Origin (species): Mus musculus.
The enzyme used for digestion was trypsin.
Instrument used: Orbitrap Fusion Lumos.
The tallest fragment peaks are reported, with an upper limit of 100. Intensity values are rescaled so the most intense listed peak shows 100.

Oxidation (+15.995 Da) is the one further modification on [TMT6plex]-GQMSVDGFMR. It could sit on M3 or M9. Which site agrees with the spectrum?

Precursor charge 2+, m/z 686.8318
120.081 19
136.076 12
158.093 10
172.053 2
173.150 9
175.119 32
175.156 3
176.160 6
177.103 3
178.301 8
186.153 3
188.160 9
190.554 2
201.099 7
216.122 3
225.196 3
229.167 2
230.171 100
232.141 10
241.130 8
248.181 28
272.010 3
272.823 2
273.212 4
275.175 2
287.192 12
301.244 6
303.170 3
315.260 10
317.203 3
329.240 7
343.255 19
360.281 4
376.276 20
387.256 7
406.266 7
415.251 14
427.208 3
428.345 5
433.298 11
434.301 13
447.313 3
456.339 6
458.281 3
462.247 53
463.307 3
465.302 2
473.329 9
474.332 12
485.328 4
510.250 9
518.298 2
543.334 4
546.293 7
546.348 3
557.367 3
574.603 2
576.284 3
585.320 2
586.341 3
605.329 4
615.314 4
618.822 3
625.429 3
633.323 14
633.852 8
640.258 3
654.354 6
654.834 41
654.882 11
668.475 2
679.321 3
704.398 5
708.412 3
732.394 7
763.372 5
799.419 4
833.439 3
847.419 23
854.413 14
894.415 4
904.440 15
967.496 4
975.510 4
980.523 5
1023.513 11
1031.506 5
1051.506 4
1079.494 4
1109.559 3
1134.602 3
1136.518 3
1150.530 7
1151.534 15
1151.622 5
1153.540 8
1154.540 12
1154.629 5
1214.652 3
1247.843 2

The site turns out to be M9: [TMT6plex]-GQMSVDGFM[Oxidation]R. Ion(s) b4 at 633.323, b6 at 847.419 and b7 at 904.440: match for M9, no match for M3.

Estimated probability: 99%
Matched peaks:
whole tag 230.171
y4-CH4SO 462.247
precursor-CH4SO^2 654.834
y1 175.119
b6 847.419
imm. F 120.081
b7 904.440
b4 633.323
b2 415.251
b1 287.192
a8 1023.513
y1-NH3 158.093
a2 387.256
b3 546.293
b5 732.394
a5 704.398
y7-CH4SO 763.372
b4-H2O 615.314
b8 1051.506
a4 605.329
y8-CH4SO 894.415
a3 518.298